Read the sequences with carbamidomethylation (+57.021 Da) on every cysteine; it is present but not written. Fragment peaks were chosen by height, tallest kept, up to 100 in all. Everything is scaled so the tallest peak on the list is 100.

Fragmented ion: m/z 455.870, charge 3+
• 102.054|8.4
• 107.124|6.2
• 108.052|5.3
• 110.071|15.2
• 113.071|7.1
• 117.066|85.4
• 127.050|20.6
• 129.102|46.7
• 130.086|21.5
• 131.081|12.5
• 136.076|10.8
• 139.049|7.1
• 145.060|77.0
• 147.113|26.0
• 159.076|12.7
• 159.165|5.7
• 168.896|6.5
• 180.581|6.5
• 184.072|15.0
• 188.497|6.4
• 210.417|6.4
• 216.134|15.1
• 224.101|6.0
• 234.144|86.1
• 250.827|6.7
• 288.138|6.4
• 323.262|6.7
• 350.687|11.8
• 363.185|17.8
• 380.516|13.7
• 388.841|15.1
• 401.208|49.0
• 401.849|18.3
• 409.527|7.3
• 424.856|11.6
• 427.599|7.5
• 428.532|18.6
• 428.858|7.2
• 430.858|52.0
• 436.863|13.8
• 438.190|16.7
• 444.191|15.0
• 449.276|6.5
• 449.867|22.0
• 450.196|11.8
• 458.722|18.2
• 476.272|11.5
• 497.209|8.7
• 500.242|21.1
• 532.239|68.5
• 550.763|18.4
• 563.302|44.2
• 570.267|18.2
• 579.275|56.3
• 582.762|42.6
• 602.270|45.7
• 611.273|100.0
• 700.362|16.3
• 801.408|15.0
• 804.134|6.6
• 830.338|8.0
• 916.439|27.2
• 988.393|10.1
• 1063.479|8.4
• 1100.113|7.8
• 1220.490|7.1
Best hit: GSGTM(ox)DTHSLESK [0.99]
Modified residues: oxidation on M5
Explained intensity: 76%
Bond coverage: 12 of 12
Protein: Supervillin (SVIL, O95425)
Taxon: Homo sapiens
Observed mass: 1364.588 Da
Annotation:
y1: 147.113
y2: 234.144
y3: 363.185
y4: 476.272
y5: 563.302
y6: 700.362
y6 2+: 350.687
y7: 801.408
y7 2+: 401.208
y8: 916.439
y8 2+: 458.722
y9: 1063.479
y9 2+: 532.239
y10 2+: 582.762
y10 3+: 388.841
y11 2+: 611.273
y12 3+: 436.863
b2: 145.060
y1-H2O: 129.102
y1-NH3: 130.086
y2-H2O: 216.134
y9-CH4SO 2+: 500.242
y10-CH4SO 2+: 550.763
y11-CH4SO 2+: 579.275
y11-H2O 2+: 602.270
b2-H2O: 127.050
b3-H2O: 184.072
a2: 117.066
p-H2O 3+: 449.867
p-NH3 3+: 450.196
int GT-CO: 131.081
int GT: 159.076
E immonium: 102.054
H immonium: 110.071

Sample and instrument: Organism of origin: Homo sapiens. Frag. method: HCD.